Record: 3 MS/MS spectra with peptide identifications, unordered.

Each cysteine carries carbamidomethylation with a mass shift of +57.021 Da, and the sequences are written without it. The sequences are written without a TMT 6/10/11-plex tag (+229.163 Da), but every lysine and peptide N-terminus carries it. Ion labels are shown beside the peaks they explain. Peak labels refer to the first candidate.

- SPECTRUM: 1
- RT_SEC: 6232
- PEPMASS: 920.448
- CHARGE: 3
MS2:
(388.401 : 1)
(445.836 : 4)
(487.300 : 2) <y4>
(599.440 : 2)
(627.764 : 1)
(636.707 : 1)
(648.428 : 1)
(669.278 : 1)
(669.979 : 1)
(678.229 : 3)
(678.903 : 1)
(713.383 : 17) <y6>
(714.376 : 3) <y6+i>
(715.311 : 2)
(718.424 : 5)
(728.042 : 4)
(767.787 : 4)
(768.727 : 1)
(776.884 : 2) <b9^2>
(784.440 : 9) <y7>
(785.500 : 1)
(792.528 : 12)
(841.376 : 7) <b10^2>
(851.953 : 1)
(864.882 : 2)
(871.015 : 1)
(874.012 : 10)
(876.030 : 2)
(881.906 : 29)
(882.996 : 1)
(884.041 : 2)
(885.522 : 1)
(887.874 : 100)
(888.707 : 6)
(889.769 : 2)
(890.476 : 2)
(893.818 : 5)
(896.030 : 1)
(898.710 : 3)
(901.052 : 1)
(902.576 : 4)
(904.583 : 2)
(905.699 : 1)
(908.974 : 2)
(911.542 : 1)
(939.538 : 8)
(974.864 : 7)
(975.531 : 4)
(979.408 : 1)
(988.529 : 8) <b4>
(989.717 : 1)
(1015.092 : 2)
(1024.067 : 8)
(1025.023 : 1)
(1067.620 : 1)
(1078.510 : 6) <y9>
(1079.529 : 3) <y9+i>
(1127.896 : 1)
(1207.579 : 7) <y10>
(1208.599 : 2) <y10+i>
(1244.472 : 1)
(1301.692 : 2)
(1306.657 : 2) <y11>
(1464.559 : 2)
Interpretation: KAY[Phospho]SFCGTVEYMAPEVVNR
Probability: 85%
Not ruled out: anything else [15%]

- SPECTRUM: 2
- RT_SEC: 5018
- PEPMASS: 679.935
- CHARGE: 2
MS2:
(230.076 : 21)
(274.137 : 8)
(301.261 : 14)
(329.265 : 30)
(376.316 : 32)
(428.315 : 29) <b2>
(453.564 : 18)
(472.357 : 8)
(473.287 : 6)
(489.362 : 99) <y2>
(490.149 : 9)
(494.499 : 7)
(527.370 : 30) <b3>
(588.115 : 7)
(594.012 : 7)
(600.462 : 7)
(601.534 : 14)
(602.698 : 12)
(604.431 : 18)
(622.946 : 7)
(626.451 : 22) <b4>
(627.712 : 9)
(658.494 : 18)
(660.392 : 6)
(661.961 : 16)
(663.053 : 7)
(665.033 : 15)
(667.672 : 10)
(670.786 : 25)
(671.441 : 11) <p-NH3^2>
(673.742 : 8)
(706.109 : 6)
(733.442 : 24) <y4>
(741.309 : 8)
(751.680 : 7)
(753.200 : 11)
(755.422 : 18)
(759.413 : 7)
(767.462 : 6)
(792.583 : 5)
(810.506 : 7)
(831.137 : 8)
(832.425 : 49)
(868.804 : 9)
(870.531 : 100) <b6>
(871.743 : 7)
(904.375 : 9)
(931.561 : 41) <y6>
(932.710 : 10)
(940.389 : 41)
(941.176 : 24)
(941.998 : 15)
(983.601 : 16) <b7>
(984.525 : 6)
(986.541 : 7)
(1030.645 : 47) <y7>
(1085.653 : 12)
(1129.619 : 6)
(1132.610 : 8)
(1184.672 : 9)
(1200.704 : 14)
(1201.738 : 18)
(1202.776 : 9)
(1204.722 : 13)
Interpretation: VVVVEDIK
Probability: 99%

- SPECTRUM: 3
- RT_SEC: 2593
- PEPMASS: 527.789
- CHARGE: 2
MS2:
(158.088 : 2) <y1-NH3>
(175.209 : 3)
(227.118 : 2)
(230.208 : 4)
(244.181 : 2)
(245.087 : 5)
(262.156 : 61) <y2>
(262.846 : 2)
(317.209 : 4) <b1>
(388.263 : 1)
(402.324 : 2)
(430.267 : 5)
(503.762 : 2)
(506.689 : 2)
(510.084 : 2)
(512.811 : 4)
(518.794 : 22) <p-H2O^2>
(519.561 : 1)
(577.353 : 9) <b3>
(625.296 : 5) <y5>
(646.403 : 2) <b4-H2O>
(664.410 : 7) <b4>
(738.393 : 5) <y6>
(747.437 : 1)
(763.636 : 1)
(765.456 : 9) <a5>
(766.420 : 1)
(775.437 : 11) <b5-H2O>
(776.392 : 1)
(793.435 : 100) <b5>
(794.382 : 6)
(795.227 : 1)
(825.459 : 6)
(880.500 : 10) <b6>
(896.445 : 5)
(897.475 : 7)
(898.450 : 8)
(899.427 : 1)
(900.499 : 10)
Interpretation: SIFSESR
Probability: 99%

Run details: Organism(s): Homo sapiens. Sample details: fraction: 5. enzyme=trypsin. The spectra come from Orbitrap Fusion Lumos, and fragmentation was by CID.